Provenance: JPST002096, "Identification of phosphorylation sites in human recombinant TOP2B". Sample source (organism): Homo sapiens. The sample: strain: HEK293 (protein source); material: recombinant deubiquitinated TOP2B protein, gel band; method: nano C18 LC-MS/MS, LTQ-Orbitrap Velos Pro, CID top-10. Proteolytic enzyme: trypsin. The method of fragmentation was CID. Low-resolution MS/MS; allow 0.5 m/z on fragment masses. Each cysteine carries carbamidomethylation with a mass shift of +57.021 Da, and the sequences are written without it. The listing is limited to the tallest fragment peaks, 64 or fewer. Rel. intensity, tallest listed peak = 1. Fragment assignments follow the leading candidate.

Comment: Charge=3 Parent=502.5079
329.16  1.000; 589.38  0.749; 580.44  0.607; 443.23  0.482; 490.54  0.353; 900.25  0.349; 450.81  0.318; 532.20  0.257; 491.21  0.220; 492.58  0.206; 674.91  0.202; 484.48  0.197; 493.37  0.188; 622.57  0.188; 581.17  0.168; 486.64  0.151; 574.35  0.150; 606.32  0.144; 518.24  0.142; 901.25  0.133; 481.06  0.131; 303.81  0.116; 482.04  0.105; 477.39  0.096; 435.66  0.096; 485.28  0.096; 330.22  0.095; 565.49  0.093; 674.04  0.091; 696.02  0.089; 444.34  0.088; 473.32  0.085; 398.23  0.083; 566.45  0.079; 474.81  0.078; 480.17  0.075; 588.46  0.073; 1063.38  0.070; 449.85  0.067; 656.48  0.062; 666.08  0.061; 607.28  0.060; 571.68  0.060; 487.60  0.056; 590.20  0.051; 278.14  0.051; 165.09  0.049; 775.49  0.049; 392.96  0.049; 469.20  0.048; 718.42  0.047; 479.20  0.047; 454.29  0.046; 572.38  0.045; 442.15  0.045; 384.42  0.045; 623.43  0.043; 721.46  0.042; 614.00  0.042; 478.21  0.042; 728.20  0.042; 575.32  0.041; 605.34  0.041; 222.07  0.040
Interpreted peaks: no ion series assigned
Match: no peptide assigned
Measured neutral mass: 1504.502 Da